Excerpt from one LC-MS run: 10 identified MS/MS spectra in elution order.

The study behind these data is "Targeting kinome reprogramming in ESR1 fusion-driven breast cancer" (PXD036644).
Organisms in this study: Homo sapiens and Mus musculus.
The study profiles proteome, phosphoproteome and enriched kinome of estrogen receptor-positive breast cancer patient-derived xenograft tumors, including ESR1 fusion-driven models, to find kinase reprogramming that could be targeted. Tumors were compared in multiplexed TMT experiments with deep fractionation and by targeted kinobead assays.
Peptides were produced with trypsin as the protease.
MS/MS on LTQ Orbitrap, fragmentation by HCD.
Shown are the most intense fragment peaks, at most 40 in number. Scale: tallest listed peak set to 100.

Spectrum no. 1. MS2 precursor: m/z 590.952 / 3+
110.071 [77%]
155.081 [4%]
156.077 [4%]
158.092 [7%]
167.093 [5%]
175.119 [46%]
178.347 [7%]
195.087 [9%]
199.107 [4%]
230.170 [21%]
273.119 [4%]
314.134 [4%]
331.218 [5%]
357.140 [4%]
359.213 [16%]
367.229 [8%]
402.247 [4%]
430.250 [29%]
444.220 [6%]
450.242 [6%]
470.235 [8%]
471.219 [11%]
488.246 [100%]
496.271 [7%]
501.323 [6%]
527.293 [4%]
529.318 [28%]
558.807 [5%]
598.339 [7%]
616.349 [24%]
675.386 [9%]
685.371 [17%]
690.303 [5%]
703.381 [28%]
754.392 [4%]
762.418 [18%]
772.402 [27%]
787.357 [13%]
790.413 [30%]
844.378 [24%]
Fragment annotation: 175.119 y1 +R | 488.246 y4 +PTD | 690.303 y6 +SD | 787.357 y7 +P | 844.378 y8 +G | 359.213 b1 +[TMT6plex]-E | 430.250 b2 +A | 529.318 b3 +V | 616.349 b4 +S | 703.381 b5 +S | 790.413 b6 +S | 158.092 y1-17 | 273.119 y2-17 | 470.235 y4-18 | 471.219 y4-17 | 598.339 b4-18 | 685.371 b5-18 | 772.402 b6-18 | 331.218 a1 | 501.323 a3 | 675.386 a5 | 762.418 a6 | 155.081 int. GP | 167.093 int. HG-28 | 195.087 int. HG | 199.107 int. PT | 314.134 int. DPT | 357.140 int. GPSD | 110.071 imm H | 230.170 whole tag
Peptide: [TMT6plex]-EAVSSSHGPSDPTDR - 0.99
PTMs: a TMT 6/10/11-plex tag on the N-terminus | Explained intensity: 91% | Observed mass: 1769.834 Da

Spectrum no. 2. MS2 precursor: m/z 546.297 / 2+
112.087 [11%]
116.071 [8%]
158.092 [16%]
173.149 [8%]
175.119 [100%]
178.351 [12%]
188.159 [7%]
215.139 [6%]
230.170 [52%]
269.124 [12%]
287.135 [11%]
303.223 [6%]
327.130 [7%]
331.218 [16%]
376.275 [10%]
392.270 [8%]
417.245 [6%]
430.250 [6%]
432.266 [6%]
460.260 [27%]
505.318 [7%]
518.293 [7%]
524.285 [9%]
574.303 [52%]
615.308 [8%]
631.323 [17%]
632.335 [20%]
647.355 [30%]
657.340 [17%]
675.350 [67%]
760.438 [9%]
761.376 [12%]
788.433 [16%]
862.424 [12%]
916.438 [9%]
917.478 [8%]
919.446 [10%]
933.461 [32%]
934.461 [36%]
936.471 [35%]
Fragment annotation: 175.119 y1 +R | 417.245 y3 +LE | 518.293 y4 +T | 632.335 y5 +N | 761.376 y6 +E | 331.218 b1 +[TMT6plex]-T | 460.260 b2 +E | 574.303 b3 +N | 675.350 b4 +T | 788.433 b5 +L | 917.478 b6 +E | 158.092 y1-17 | 287.135 y2-17 | 615.308 y5-17 | 657.340 b4-18 | 303.223 a1 | 432.266 a2 | 647.355 a4 | 760.438 a5 | 215.139 int. TL | 112.087 imm R-17 | 230.170 whole tag
Peptide: [TMT6plex]-TENTLER - 0.99
PTMs: a TMT 6/10/11-plex tag on the N-terminus | Explained intensity: 68% | Observed mass: 1090.579 Da

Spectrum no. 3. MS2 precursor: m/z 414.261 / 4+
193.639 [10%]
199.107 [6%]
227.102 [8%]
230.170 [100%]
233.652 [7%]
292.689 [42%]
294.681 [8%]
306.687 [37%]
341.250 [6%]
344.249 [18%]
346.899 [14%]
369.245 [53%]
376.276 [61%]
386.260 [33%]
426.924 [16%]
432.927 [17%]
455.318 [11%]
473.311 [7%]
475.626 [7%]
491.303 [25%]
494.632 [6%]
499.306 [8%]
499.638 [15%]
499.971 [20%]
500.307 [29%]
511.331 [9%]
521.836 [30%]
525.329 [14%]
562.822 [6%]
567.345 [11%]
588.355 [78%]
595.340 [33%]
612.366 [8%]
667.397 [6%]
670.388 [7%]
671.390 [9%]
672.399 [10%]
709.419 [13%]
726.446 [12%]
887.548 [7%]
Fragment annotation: 376.276 y1 +K[TMT6plex] | 491.303 y2 +D | 588.355 y3 +P | 294.681 y3^2 | 473.311 y4^2 +K[TMT6plex] | 521.836 y5^2 +P | 193.639 b1^2 +[TMT6plex]-R | 612.366 b3 +PE | 306.687 b3^2 | 709.419 b4 +P | 426.924 b7^3 +K[TMT6plex]PD | 233.652 b2-17^2 | 595.340 b3-17 | 525.329 b5-17^2 | 199.107 int. PE-28 | 227.102 int. PE | 455.318 int. PK[TMT6plex] | 667.397 int. PK[TMT6plex]PD | 230.170 whole tag
Peptide: [TMT6plex]-RPEPK[TMT6plex]PDK[TMT6plex] - 0.99
PTMs: a TMT 6/10/11-plex tag on the N-terminus, a TMT 6/10/11-plex tag on K5 and a TMT 6/10/11-plex tag on K8 | Explained intensity: 58% | Observed mass: 1653.015 Da

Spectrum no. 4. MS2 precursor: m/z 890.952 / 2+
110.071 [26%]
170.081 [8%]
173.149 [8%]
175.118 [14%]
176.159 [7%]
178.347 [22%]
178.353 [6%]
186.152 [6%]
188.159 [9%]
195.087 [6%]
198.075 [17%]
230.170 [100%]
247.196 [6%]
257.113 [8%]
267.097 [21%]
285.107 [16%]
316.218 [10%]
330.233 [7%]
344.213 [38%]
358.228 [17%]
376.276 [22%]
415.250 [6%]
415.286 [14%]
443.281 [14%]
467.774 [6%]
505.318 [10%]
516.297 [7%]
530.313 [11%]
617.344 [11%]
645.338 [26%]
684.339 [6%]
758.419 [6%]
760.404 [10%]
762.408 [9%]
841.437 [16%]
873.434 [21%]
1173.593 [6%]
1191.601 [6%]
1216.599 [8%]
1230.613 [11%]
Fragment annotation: 376.276 y1 +K[TMT6plex] | 505.318 y2 +E | 344.213 b1 +[TMT6plex]-N | 443.281 b2 +V | 530.313 b3 +S | 760.404 b5 +TE | 316.218 a1 | 415.286 a2 | 230.170 whole tag
Peptide: [TMT6plex]-NVSTESGENEEK[TMT6plex] - 0.99
PTMs: a TMT 6/10/11-plex tag on the N-terminus and a TMT 6/10/11-plex tag on K12 | Explained intensity: 40% | Observed mass: 1779.889 Da

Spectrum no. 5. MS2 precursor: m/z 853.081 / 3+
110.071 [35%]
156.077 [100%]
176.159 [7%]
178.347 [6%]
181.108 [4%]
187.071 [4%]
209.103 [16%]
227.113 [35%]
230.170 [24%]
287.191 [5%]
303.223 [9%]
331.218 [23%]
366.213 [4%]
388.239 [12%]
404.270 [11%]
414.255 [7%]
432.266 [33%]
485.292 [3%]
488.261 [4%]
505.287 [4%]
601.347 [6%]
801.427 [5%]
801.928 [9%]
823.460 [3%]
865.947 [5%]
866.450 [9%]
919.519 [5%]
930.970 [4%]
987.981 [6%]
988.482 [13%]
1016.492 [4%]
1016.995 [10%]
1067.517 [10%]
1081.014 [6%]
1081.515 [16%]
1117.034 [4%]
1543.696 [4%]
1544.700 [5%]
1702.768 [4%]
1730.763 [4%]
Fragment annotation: 156.077 y1 +H | 227.113 y2 +A | 331.218 b1 +[TMT6plex]-T | 432.266 b2 +T | 601.347 b10^2 | 801.427 b14^2 | 865.947 b15^2 +E | 987.981 b17^2 +ED | 1016.492 b18^2 +G | 1081.014 b19^2 +E | 209.103 y2-18 | 414.255 b2-18 | 919.519 b7-17 | 303.223 a1 | 404.270 a2 | 187.071 int. GE | 505.287 int. PPPGR | 110.071 imm H | 230.170 whole tag | 801.928 b14^2 isotope | 866.450 b15^2 isotope | 988.482 b17^2 isotope
Peptide: [TMT6plex]-TTPPPGRPPAPSSEEEDGEAVAH - 0.90
PTMs: a TMT 6/10/11-plex tag on the N-terminus | Explained intensity: 77% | Observed mass: 2556.221 Da

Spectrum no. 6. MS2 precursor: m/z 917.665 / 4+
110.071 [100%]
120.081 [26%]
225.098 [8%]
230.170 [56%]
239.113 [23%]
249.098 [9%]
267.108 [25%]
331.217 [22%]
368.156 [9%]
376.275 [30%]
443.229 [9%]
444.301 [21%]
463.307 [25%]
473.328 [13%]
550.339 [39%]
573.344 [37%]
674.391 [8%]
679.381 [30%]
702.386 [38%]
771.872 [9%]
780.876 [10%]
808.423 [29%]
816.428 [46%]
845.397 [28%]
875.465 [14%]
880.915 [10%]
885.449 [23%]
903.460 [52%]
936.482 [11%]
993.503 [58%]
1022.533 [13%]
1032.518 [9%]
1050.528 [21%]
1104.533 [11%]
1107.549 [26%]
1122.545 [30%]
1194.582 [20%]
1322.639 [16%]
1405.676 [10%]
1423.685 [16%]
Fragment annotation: 376.275 y1 +K[TMT6plex] | 463.307 y2 +S | 550.339 y3 +S | 679.381 y4 +E | 808.423 y5 +E | 936.482 y6 +Q | 993.503 y7 +G | 1122.545 y8 +E | 331.217 b1 +[TMT6plex]-T | 444.301 b2 +I | 573.344 b3 +E | 702.386 b4 +E | 816.428 b5 +N | 903.460 b6 +S | 1050.528 b7 +F | 1107.549 b8 +G | 1194.582 b9 +S | 1322.639 b10 +Q | 1423.685 b11 +T | 780.876 b12^2 +H | 845.397 b13^2 +E | 880.915 b14^2 +A | 1104.533 y8-18 | 885.449 b6-18 | 1032.518 b7-18 | 1405.676 b11-18 | 771.872 b12-18^2 | 674.391 a4 | 875.465 a6 | 1022.533 a7 | 225.098 int. SH | 239.113 int. TH | 249.098 int. HE-18 | 267.108 int. HE | 368.156 int. THE | 110.071 imm H | 120.081 imm F | 230.170 whole tag
Peptide: [TMT6plex]-TIEENSFGSQTHEAASNSDSSHEGQEESSK[TMT6plex] - 0.90
PTMs: a TMT 6/10/11-plex tag on the N-terminus and a TMT 6/10/11-plex tag on K30 | Explained intensity: 98% | Observed mass: 3666.631 Da

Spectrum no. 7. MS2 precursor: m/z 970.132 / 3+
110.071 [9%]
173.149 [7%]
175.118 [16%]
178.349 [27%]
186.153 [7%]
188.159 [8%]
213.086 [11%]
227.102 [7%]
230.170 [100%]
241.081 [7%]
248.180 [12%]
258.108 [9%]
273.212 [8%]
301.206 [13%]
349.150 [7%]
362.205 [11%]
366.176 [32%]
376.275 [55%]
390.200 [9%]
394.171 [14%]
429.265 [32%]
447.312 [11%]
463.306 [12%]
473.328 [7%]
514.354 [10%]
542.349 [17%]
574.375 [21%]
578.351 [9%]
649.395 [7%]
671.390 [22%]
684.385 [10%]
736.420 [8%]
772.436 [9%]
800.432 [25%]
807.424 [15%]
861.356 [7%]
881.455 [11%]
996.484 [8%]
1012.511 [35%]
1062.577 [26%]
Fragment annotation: 376.275 y1 +K[TMT6plex] | 447.312 y2 +A | 578.351 y3 +M | 881.455 y6 +SSE | 996.484 y7 +D | 301.206 b1 +[TMT6plex]-A | 429.265 b2 +Q | 542.349 b3 +I | 671.390 b4 +E | 800.432 b5 +E | 1012.511 b7 +PD | 273.212 a1 | 514.354 a3 | 772.436 a5 | 230.170 whole tag
Peptide: [TMT6plex]-AQIEEPDPPEM[Oxidation]ETSLDSSEMAK[TMT6plex] - 0.99
PTMs: a TMT 6/10/11-plex tag on the N-terminus, oxidation on M11 and a TMT 6/10/11-plex tag on K22 | Explained intensity: 54% | Observed mass: 2907.374 Da

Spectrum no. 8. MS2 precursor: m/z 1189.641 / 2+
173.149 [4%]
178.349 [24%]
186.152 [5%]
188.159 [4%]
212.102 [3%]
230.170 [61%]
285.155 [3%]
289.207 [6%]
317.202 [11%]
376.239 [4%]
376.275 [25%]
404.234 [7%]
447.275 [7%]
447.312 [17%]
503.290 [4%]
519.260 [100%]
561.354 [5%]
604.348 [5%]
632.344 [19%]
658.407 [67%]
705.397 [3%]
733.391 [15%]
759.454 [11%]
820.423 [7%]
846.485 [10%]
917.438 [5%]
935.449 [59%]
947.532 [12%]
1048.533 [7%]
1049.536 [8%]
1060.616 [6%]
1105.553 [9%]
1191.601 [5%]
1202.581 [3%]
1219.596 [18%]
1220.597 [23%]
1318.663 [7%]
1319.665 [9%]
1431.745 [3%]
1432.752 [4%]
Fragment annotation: 376.275 y1 +K[TMT6plex] | 447.312 y2 +A | 561.354 y3 +N | 658.407 y4 +P | 759.454 y5 +T | 846.485 y6 +S | 947.532 y7 +T | 1060.616 y8 +L | 317.202 b1 +[TMT6plex]-S | 404.234 b2 +S | 519.260 b3 +D | 632.344 b4 +I | 733.391 b5 +T | 820.423 b6 +S | 935.449 b7 +D | 1048.533 b8 +L | 1105.553 b9 +G | 1219.596 b10 +N | 1318.663 b11 +V | 1431.745 b12 +L | 917.438 b7-18 | 1202.581 b10-17 | 289.207 a1 | 376.239 a2 | 604.348 a4 | 705.397 a5 | 1191.601 a10 | 212.102 int. PN | 285.155 int. LGN | 230.170 whole tag | 1049.536 b8 isotope | 1220.597 b10 isotope | 1319.665 b11 isotope | 1432.752 b12 isotope
Peptide: [TMT6plex]-SSDITSDLGNVLTSTPNAK[TMT6plex] - 0.99
PTMs: a TMT 6/10/11-plex tag on the N-terminus and a TMT 6/10/11-plex tag on K19 | Explained intensity: 92% | Observed mass: 2377.267 Da

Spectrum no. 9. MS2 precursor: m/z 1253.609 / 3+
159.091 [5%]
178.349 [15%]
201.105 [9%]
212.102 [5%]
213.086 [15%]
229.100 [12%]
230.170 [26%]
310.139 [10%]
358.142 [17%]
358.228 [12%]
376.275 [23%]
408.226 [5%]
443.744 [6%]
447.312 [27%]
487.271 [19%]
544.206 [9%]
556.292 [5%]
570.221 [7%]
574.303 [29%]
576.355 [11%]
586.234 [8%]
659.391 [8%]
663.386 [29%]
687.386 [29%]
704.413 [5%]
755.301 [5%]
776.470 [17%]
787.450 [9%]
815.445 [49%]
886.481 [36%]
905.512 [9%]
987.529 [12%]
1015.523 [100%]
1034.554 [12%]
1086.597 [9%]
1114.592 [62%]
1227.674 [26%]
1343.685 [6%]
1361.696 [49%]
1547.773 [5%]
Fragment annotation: 376.275 y1 +K[TMT6plex] | 447.312 y2 +A | 576.355 y3 +E | 663.386 y4 +S | 776.470 y5 +L | 905.512 y6 +E | 1034.554 y7 +E | 1361.696 y10 +PTE | 1547.773 y11 +W | 358.228 b1 +[TMT6plex]-Q | 487.271 b2 +E | 574.303 b3 +S | 687.386 b4 +L | 815.445 b5 +Q | 886.481 b6 +A | 1015.523 b7 +E | 1114.592 b8 +V | 1227.674 b9 +I | 1343.685 y10-18 | 556.292 b3-18 | 659.391 a4 | 787.450 a5 | 987.529 a7 | 1086.597 a8 | 201.105 int. PM-28 | 213.086 int. PD | 229.100 int. PM | 310.139 int. PDP | 358.142 int. PME | 544.206 int. PMEGE | 570.221 int. PDPME | 586.234 int. PTEEE | 159.091 imm W | 230.170 whole tag
Peptide: [TMT6plex]-QESLQAEVIPDPMEGEQTWPTEEELSEAK[TMT6plex] - 0.99
PTMs: a TMT 6/10/11-plex tag on the N-terminus and a TMT 6/10/11-plex tag on K29 | Explained intensity: 94% | Observed mass: 3757.805 Da

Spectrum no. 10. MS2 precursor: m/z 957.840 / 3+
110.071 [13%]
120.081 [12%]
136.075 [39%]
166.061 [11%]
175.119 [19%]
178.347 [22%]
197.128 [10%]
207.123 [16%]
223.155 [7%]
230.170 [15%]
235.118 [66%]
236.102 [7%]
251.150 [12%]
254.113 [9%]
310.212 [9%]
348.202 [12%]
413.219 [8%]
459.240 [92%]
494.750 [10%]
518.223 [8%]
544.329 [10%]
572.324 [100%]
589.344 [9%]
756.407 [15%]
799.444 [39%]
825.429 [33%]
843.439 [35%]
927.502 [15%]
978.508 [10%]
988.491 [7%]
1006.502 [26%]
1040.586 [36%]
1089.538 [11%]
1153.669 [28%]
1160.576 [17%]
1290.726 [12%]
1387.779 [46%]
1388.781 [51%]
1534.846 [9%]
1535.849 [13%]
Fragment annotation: 175.119 y1 +R | 799.444 y6 | 927.502 y7 +Q | 1040.586 y8 +L | 1153.669 y9 +L | 1290.726 y10 +H | 1387.779 y11 +P | 1534.846 y12 +F | 459.240 b2 +[TMT6plex]-ND | 572.324 b3 +I | 756.407 b5 +PS | 843.439 b6 +S | 1006.502 b7 +Y | 825.429 b6-18 | 988.491 b7-18 | 1089.538 b8-64 | 1160.576 b9-64 | 544.329 a3 | 978.508 a7 | 197.128 int. PV | 207.123 int. PH-28 | 223.155 int. HL-28 | 235.118 int. PH | 251.150 int. HL | 310.212 int. PVL | 348.202 int. PHL | 589.344 int. PHLLQ | 110.071 imm H | 120.081 imm F | 136.075 imm Y | 230.170 whole tag | 1388.781 y11 isotope | 1535.849 y12 isotope
Peptide: [TMT6plex]-NDIPSSYM[Oxidation]ALFPHLLQPVLWER - 0.99
PTMs: a TMT 6/10/11-plex tag on the N-terminus and oxidation on M8 | Explained intensity: 92% | Observed mass: 2870.498 Da